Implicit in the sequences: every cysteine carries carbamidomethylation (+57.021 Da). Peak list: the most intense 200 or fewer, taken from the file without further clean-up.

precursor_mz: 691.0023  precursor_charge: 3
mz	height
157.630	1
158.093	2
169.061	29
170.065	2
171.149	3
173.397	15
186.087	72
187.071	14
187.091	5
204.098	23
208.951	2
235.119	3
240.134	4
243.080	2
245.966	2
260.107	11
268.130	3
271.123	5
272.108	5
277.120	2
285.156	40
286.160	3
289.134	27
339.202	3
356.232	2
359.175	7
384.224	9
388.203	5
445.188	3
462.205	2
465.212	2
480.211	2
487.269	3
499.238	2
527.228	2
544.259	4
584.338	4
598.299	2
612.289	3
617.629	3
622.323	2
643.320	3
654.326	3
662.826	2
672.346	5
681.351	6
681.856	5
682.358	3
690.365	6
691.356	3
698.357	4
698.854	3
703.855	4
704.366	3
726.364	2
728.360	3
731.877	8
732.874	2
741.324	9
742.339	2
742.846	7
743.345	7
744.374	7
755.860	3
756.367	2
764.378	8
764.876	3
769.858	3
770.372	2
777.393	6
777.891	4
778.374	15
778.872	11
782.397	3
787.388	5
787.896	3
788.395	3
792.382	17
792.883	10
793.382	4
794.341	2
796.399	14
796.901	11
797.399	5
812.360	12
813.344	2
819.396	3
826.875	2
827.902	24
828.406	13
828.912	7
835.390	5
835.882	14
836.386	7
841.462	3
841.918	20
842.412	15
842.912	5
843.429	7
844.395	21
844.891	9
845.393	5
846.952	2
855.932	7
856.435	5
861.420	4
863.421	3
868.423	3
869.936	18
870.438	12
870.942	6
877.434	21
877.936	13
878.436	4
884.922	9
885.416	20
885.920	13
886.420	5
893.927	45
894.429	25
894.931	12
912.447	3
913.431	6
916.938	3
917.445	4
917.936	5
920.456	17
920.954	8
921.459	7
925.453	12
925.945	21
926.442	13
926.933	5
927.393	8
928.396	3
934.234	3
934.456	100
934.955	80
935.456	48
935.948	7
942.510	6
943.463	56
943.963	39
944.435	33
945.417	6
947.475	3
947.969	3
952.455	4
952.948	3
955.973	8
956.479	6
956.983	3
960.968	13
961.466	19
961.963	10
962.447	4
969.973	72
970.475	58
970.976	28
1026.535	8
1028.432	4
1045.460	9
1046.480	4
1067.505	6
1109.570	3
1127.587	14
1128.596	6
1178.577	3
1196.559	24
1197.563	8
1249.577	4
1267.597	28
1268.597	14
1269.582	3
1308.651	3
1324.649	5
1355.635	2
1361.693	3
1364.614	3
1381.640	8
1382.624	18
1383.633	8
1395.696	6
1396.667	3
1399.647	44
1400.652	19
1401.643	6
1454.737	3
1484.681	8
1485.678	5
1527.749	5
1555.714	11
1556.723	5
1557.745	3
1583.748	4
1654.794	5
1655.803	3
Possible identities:
* GQVVCKPGSITPHTEFEAN (near certain)
Modifications: only the fixed ones; Elemental formula: C89H139N25O30S; Monoisotopic mass: 2069.9840 Da; Mass error: +0.5 ppm; Matched intensity: 66%; Bond coverage: 13 of 18; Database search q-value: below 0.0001; Taxon: Ferrimicrobium acidiphilum; Precursor neutral mass: 2069.985 Da; Specificity: one end was not made by the enzyme; Order not shown by the fragments: G1-Q2, P7-I10, P12-H13
Interpreted peaks: 934.456 = b17++; 934.955 = b17++ 13C; 186.087 = b2; 969.973 = b18++; 970.475 = b18++ 13C; 943.463 = y17++; 935.456 = b17++ 13C2; 893.927 = y16++; 1399.647 = y13; 285.156 = b3; 943.963 = y17++ 13C; 169.061 = b2-NH3; 970.976 = b18++ 13C2; 289.134 = internal CK; 894.429 = y16++ 13C; 204.098 = y2; 925.945 = b17-NH3++; 844.395 = y15++; 885.416 = y16-NH3++; 1400.652 = y13 13C; 961.466 = b18-NH3++; 1382.624 = y13-NH3; 869.936 = b16++; 796.399 = b15++; 187.071 = y2-NH3; 1127.587 = b11; 835.882 = y15-NH3++; 926.442 = b17-NH3++ 13C; 885.920 = y16-NH3++ 13C; 960.968 = b18-H2O++; 870.438 = b16++ 13C; 925.453 = b17-H2O++; 894.931 = y16++ 13C2; 260.107 = internal VC; 796.901 = b15++ 13C; 961.963 = b18-NH3++ 13C; 844.891 = y15++ 13C; 884.922 = y16-H2O++; 741.324 = internal PHTEFE; 1045.460 = y9; 384.224 = b4; 1383.633 = y13-NH3 13C; 927.393 = y8-NH3; 764.378 = y14++; 731.877 = b14++; 1026.535 = b10; 1381.640 = y13-H2O; 359.175 = internal VVC; 836.386 = y15-NH3++ 13C; 870.942 = b16++ 13C2; 1128.596 = b11 13C; 681.351 = b13++; 187.091 = b2 13C; 388.203 = internal VCK; 787.388 = b15-H2O++; 797.399 = b15++ 13C2; 672.346 = b6; 835.390 = y15-H2O++; 845.393 = y15++ 13C2; 1527.749 = y14; 886.420 = y16-NH3++ 13C2; 681.856 = b13++ 13C; 544.259 = b5; 861.420 = b16-NH3++; 1028.432 = y9-NH3; 487.269 = internal VVCK; 787.896 = b15-H2O++ 13C; 268.130 = b3-NH3; 286.160 = b3 13C; 764.876 = y14++ 13C; 682.358 = b13++ 13C2; 1361.693 = b13; 235.119 = internal PH; 928.396 = y8-NH3 13C; 1109.570 = b11-H2O; 788.395 = b15-H2O++ 13C2; 755.860 = y14-NH3++; 527.228 = b5-NH3; 480.211 = y4; 756.367 = y14-NH3++ 13C; 356.232 = a4; 277.120 = internal EF; 158.093 = a2; 465.212 = internal PHTE; 462.205 = y4-H2O; 170.065 = b2-NH3 13C

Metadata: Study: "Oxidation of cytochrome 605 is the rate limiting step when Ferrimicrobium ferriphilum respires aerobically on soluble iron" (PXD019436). The sample analysed here came from Ferrimicrobium acidiphilum DSM 19497. Experimental condition: run type: fraction series; strain: DSM 19497; material: cells; fraction: basic reverse phase fraction 06. enzyme=trypsin. The measurements used Orbitrap Fusion as the mass spectrometer and HCD for fragmentation.